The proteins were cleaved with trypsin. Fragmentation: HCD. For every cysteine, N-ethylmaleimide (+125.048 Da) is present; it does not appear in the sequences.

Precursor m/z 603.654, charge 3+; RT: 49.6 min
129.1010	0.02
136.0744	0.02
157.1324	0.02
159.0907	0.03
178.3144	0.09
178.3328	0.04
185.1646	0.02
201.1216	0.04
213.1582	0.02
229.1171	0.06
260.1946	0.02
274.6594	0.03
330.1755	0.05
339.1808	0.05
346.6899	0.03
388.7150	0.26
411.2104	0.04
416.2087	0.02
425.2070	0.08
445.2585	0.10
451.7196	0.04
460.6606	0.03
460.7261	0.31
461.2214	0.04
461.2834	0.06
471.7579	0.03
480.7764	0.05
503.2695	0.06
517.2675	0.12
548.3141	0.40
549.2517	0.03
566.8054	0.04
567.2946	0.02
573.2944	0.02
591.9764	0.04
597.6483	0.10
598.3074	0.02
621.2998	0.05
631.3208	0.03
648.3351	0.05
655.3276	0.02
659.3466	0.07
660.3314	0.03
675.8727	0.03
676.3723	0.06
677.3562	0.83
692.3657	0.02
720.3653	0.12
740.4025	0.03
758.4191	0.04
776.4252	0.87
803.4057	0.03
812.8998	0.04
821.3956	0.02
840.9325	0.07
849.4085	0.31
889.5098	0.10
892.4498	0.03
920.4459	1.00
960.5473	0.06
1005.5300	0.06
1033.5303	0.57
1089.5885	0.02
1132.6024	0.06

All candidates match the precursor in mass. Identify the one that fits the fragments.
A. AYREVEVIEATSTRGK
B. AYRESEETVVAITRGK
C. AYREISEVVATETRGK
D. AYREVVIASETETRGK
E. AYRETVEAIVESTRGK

Answer: E, AYRETVEAIVESTRGK.

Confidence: almost certain, 99%
Fragment assignments: 461.2834 y4+; 548.3141 y5+ +S; 274.6594 y5++; 677.3562 y6+ +E; 339.1808 y6++; 776.4252 y7+ +V; 388.7150 y7++; 889.5098 y8+ +I; 445.2585 y8++; 960.5473 y9+ +A; 480.7764 y9++; 1089.5885 y10+ +E; 621.2998 b5+; 720.3653 b6+ +V; 849.4085 b7+ +E; 425.2070 b7++; 920.4459 b8+ +A; 460.7261 b8++; 1033.5303 b9+ +I; 517.2675 b9++; 1132.6024 b10+ +V; 566.8054 b10++; 631.3208 b11++ +E; 803.4057 b14++ +STR; 129.1010 y1-H2O+; 659.3466 y6-H2O+; 660.3314 y6-NH3+; 330.1755 y6-H2O++; 758.4191 y7-H2O+; 451.7196 b8-H2O++; 892.4498 a8+; 1005.5300 a9+; 597.6483 prec-H2O+++; 185.1646 internal-IV-CO; 201.1216 internal-TV; 213.1582 internal-IV; 229.1171 internal-VE; 136.0744 Y immonium